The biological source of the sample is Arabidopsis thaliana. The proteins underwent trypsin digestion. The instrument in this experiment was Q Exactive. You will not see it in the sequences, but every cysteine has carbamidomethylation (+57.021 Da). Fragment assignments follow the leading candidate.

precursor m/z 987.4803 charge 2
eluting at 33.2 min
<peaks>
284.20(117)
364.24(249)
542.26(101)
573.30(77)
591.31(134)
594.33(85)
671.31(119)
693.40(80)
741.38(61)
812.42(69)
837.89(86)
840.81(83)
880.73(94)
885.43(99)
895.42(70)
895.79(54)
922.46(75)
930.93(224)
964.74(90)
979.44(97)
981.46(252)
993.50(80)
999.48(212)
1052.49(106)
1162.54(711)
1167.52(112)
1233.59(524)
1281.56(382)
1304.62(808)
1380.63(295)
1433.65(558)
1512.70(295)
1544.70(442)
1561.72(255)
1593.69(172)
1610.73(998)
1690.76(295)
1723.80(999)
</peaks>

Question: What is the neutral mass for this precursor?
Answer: Neutral mass: 1972.946 Da; formula: (m/z − 1.00728) × 2.

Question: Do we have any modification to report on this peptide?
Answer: The answer is no.

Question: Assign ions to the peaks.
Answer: {"y11": 1304.62, "y9": 1162.54, "y12": 1433.65, "y10": 1233.59, "b14-NH3": 1544.70, "b15": 1690.76, "b14": 1561.72, "y8-H2O": 981.46, "y8": 999.48, "y5": 671.31, "b3": 284.20, "y4": 542.26, "y7": 885.43, "y15++": 895.42, "b8": 812.42, "b7": 741.38}

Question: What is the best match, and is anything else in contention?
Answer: ALVEQEAAYNTLEEEHK [99%]

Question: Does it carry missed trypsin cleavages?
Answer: Zero missed sites.